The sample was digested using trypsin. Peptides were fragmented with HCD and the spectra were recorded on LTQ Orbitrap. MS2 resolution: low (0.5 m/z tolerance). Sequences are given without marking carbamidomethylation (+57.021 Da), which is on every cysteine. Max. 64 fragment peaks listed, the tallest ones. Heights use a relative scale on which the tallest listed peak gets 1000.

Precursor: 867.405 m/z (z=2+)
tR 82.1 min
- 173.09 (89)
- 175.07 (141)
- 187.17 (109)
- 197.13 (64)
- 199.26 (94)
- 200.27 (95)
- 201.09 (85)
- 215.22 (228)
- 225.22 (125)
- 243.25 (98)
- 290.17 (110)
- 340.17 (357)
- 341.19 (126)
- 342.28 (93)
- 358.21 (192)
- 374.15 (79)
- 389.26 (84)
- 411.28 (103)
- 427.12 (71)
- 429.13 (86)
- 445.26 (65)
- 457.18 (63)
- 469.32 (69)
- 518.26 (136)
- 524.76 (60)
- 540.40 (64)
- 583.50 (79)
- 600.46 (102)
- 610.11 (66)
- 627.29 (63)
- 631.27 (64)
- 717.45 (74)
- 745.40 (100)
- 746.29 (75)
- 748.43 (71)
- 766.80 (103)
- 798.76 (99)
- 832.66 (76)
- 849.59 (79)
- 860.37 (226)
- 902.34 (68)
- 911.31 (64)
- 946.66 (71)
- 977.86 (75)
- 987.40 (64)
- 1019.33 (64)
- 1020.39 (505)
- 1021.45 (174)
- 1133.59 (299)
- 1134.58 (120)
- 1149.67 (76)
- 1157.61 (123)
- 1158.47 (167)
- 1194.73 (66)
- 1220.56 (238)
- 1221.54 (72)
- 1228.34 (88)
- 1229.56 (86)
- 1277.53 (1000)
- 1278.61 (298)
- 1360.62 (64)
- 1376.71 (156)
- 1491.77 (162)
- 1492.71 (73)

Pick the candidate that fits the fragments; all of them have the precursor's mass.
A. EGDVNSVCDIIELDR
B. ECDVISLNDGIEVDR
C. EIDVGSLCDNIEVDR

C
Matching the b and y ions to the spectrum gives 4 for A, 5 for B and 17 for C.

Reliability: 99%
Marked peaks: y1 (175.07), y2 (290.17), y3 (389.26), y4 (518.26), y5 (631.27), y6 (745.40), y7 (860.37), y8 (1020.39), y9 (1133.59), y10 (1220.56), y11 (1277.53), y12 (1376.71), y13 (1491.77), b2 (243.25), b3 (358.21), b4 (457.18), b2-H2O (225.22), b3-H2O (340.17), a2 (215.22), y8 isotope (1021.45), y9 isotope (1134.58), y10 isotope (1221.54), y11 isotope (1278.61), y13 isotope (1492.71)